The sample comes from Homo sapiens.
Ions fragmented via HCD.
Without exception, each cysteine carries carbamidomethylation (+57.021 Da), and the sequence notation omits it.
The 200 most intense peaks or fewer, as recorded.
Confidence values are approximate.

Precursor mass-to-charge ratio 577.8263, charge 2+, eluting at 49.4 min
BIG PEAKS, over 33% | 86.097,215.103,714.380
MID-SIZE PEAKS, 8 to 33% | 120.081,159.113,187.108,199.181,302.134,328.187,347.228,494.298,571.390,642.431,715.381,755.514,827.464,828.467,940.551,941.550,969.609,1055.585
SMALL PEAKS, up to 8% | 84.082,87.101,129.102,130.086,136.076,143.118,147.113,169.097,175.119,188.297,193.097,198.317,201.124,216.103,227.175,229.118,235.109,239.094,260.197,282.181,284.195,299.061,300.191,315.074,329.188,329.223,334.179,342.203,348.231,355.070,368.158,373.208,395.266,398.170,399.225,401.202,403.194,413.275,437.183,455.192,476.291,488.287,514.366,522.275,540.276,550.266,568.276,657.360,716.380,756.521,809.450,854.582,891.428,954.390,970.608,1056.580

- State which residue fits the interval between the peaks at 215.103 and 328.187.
  The spacing of 113.084 matches leucine or isoleucine (L/I), whose residue mass is 113.084.

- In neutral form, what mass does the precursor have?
  Taking the proton mass 1.00728 off the m/z and then multiplying by 2 gives 1153.638 Da.

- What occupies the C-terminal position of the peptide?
  It is lysine (K).

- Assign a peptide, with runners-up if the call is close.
  VDLLGYFSLK
Certainty: 99%

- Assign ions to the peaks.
  m/z 147.11: y1
m/z 260.20: y2
m/z 347.23: y3
m/z 494.30: y4
m/z 657.36: y5
m/z 714.38: y6
m/z 827.46: y7
m/z 940.55: y8
m/z 1055.59: y9
m/z 215.10: b2
m/z 328.19: b3
m/z 129.10: y1-H2O
m/z 130.09: y1-NH3
m/z 329.22: y3-H2O
m/z 476.29: y4-H2O
m/z 809.45: y7-H2O
m/z 187.11: a2
m/z 300.19: a3
m/z 199.18: LL-CO internal
m/z 201.12: SL internal
m/z 227.18: LL internal
m/z 229.12: DL internal
m/z 235.11: FS internal
m/z 284.20: LLG internal
m/z 342.20: DLL internal
m/z 368.16: GYF internal
m/z 398.17: YFS internal
m/z 399.23: DLLG internal
m/z 455.19: GYFS internal
m/z 84.08: imm. K-NH3
m/z 86.10: imm. L/I
m/z 120.08: imm. F
m/z 136.08: imm. Y
m/z 87.10: imm. L/I isotope
m/z 329.19: b3 isotope
m/z 348.23: y3 isotope
m/z 715.38: y6 isotope
m/z 716.38: y6 2nd isotope
m/z 828.47: y7 isotope
m/z 941.55: y8 isotope
m/z 1056.58: y9 isotope

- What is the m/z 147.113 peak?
  It is y1 at m/z 147.113: the last residue (K), charge 1+.

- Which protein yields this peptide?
  E3 ubiquitin-protein ligase UBR4 (UBR4, Q5T4S7), residues 3469 to 3478.

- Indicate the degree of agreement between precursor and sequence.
  The m/z should be 577.8264 in theory, so the error is -0.2 ppm.

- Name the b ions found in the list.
  b2 and b3.